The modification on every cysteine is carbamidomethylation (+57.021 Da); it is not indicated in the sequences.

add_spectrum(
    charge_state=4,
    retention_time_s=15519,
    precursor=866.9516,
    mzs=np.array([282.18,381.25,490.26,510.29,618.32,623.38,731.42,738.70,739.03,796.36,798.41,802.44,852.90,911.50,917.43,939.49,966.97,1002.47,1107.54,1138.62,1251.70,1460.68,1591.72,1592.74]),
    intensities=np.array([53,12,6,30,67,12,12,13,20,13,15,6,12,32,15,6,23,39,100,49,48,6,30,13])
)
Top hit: GKGNGALEALVAGLPIAVEIMDYNEHAIGAGTNAK
Match confidence: 0.90
Modifications: none; Elemental formula: C151H246N42O49S; Calculated mass: 3463.7770 Da; Precursor error: +0.1 ppm; Cleavages seen: 14 of 34; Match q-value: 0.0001; Taxon: Pseudomonas putida; Measured neutral mass: 3463.777 Da; Residues the ladder does not order: G1-A9, V11-G13, P15-I16, D22-E25, A27-I28, G29-A30, G31-K35
Fragment assignments: {"y21++": 1107.54, "y7": 618.32, "int. PIA": 282.18, "b13": 1138.62, "b14": 1251.70, "y19++": 1002.47, "b10": 911.50, "y15": 1591.72, "int. PIAVE": 510.29, "y18++": 966.97, "y21+++ isotope": 739.03, "y17++": 917.43, "b9": 798.41, "y15++": 796.36, "y21+++": 738.70, "int. GLPI": 381.25, "b16++": 731.42, "y16++": 852.90, "int. PIAVEI": 623.38, "y14": 1460.68, "y10": 939.49, "y9": 802.44, "y5": 490.26}

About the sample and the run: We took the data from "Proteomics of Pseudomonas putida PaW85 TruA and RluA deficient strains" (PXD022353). Sample: Pseudomonas putida KT2440. Enzymatic digestion was performed using trypsin. Which instrument? LTQ Orbitrap XL.